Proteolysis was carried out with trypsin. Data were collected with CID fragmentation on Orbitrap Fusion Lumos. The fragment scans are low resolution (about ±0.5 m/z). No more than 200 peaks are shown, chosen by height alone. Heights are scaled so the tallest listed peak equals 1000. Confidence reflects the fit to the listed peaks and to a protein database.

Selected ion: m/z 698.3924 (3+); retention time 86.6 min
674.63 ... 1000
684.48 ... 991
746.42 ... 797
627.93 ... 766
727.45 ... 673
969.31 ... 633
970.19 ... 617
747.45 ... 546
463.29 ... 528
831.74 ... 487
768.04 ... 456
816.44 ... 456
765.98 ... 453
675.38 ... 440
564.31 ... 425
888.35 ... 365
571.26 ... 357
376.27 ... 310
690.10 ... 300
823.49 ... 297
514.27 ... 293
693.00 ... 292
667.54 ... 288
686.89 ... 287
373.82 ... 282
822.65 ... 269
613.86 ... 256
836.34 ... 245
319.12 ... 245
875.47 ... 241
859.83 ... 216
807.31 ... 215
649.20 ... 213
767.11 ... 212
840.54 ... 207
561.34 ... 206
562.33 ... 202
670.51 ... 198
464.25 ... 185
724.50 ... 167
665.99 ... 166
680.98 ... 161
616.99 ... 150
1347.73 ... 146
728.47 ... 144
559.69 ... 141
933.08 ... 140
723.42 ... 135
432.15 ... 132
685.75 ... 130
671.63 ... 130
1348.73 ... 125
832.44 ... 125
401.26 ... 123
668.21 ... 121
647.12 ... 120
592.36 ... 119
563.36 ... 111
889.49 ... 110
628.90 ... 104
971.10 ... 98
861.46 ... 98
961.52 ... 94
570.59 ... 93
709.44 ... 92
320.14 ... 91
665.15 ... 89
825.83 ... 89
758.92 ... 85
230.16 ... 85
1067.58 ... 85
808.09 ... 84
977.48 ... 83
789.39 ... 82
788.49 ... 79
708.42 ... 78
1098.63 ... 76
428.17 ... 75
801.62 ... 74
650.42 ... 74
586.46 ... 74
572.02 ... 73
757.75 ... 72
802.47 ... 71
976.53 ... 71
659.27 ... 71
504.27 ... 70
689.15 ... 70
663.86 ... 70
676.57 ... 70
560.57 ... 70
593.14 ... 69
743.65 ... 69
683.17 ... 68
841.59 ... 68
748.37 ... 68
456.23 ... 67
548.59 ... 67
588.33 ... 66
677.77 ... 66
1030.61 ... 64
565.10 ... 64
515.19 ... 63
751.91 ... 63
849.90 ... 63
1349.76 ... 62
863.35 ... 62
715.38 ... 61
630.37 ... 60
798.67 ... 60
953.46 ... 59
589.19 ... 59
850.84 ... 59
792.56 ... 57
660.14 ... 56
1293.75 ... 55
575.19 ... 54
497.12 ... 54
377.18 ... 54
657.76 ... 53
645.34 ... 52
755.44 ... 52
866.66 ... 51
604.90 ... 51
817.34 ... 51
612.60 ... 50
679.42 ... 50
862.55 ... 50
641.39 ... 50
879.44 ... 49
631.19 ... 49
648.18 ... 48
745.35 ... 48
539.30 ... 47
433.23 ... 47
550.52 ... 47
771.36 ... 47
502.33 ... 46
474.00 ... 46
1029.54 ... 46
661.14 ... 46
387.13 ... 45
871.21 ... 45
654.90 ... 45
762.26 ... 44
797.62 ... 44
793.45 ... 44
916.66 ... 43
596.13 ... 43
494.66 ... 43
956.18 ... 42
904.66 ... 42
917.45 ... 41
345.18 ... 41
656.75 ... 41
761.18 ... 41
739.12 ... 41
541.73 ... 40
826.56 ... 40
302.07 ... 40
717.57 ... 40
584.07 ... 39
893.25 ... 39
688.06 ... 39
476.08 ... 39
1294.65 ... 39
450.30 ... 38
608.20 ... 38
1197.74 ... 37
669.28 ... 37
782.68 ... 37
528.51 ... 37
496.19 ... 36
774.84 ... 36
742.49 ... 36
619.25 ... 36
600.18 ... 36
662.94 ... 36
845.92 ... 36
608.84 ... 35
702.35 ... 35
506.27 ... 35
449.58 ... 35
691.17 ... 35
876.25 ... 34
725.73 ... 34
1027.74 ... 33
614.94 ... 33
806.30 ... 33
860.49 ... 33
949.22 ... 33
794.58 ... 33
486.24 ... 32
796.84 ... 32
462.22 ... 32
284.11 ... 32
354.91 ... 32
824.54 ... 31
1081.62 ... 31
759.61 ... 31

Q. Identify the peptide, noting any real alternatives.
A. NGFIQSLK(tmt)DDPSVSK(tmt)
Estimated probability: 0.99

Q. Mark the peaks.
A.
* 376.27 = y1
* 463.29 = y2
* 649.20 = y4
* 746.42 = y5
* 373.82 = y5 2+
* 861.46 = y6
* 976.53 = y7
* 667.54 = y8 2+
* 831.74 = y11 2+
* 888.35 = y12 2+
* 961.52 = y13 2+
* 319.12 = b3
* 432.15 = b4
* 647.12 = b6
* 559.69 = b8 2+
* 616.99 = b9 2+
* 1347.73 = b10
* 674.63 = b10 2+
* 859.83 = b14 2+
* 377.18 = y1 iso1
* 433.23 = b4 iso1
* 464.25 = y2 iso1
* 648.18 = b6 iso1
* 862.55 = y6 iso1
* 1348.73 = b10 iso1

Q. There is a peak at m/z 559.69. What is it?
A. It is b8 2+ at m/z 559.69: the first 8 residues (NGFIQSLK), charge 2+.